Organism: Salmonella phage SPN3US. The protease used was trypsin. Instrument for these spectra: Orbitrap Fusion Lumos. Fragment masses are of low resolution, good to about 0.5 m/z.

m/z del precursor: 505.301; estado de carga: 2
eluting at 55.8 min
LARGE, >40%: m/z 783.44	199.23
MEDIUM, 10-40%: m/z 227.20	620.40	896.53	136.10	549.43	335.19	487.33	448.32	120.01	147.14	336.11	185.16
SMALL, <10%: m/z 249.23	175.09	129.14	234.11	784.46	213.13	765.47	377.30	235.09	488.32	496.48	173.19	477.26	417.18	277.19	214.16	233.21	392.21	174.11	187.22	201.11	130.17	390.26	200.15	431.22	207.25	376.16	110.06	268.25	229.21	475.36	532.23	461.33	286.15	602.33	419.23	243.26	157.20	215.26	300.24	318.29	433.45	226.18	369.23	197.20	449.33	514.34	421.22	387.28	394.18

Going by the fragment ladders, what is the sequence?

Charge 2+ and m/z 505.301 put the neutral mass of the precursor at 1008.587 Da.

Starting from water plus a proton (19.018), the y series reads from the C-terminus:
y1 147.14: +128.12 = K/Q
y2 234.11: +86.97 = S
y3 335.19: +101.08 = T
y4 448.32: +113.13 = L/I
y5 549.43: +101.11 = T
y6 620.40: +70.97 = A
y7 783.44: +163.04 = Y
y8 896.53: +113.09 = L/I
Intact peptide (MH+) less the final y ion: 113.06 = L/I

The b-ion series, read from the N-terminus, with a start of 1.007 (one proton):
b2 227.20: +226.19 = tentatively E + P, or L/I + L/I, order unknown
b3 390.26: +163.06 = Y
b4 461.33: +71.07 = A

This spectrum was matched to ILYATLTSK, which has a computed mass of 1008.586 Da. Note that the steps do not separate L from I or K from Q.

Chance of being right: 0.99
Ion assignments: 129.14: y1-H2O | 136.10: imm(Y) | 147.14: y1 | 199.23: a2 | 227.20: b2 | 234.11: y2 | 318.29: y3-NH3 | 335.19: y3 | 390.26: b3 | 392.21: y7++ | 448.32: y4 | 449.33: y4 13C | 461.33: b4 | 549.43: y5 | 602.33: y6-H2O | 620.40: y6 | 765.47: y7-H2O | 783.44: y7 | 784.46: y7 13C | 896.53: y8